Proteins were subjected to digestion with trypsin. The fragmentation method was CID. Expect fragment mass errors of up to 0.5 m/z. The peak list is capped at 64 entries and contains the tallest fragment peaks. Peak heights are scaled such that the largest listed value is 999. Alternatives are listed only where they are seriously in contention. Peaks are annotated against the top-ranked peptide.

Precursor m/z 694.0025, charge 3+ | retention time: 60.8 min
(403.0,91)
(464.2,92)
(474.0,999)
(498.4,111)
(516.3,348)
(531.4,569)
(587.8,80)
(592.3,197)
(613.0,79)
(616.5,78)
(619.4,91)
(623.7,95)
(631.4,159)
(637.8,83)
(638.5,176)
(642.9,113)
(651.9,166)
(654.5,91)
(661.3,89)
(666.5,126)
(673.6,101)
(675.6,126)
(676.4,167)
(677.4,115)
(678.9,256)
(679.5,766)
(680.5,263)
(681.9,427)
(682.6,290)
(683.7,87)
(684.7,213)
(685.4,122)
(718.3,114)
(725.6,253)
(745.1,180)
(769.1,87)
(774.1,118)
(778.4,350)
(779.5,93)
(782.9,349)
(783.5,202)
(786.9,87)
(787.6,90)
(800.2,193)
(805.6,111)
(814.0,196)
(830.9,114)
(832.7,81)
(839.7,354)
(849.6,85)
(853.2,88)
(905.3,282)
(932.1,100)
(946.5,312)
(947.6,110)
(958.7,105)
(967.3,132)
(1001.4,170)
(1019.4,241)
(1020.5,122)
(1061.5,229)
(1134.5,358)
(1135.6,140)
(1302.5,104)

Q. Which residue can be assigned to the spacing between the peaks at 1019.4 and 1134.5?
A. gap=115.1; residue=aspartate (D); residue mass=115.0

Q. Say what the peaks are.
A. 464.2 is y4, 592.3 is y5 +Q, 679.5 is y6 +S, 778.4 is y7 +V, 849.6 is y8 +A, 946.5 is y9 +P, 474.0 is y9++, 1061.5 is y10 +D, 531.4 is y10++, 587.8 is y11++ +I, 638.5 is y12++ +T, 681.9 is y13++ +S, 725.6 is y14++ +S, 782.9 is y15++ +D, 839.7 is y16++ +L, 905.3 is y17++ +M, 516.3 is b5, 631.4 is b6 +D, 718.3 is b7 +S, 1019.4 is b10 +STI, 1134.5 is b11 +D, 616.5 is b12++ +P, 1302.5 is b13 +A, 651.9 is b13++, 745.1 is b15++ +VS, 932.1 is b18++ +QDM, 661.3 is y6-H2O, 498.4 is b5-H2O, 680.5 is y6 13C, 779.5 is y7 13C, 947.6 is y9 13C, 1020.5 is b10 13C, 1135.6 is b11 13C

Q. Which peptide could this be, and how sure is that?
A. GTIMLDSSTIDPAVSQDMAK, probability 99%